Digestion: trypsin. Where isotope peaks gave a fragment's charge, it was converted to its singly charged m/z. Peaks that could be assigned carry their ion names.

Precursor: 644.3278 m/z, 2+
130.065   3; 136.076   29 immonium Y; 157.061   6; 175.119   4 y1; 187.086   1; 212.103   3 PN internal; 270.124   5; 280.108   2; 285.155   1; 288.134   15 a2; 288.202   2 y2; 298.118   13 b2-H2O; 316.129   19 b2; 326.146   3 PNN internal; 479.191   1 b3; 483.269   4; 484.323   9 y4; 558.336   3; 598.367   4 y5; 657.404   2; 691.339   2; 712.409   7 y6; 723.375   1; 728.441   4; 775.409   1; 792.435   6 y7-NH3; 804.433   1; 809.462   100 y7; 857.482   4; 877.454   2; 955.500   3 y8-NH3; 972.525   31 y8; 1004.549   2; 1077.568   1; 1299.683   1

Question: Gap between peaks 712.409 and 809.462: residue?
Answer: They sit 97.053 apart, and that matches proline (P) (residue mass 97.053).

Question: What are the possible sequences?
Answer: EWYPNNPVLR (0.99)

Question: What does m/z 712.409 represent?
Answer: The peak at m/z 712.409 is y6: the last 6 residues (NNPVLR), charge 1+.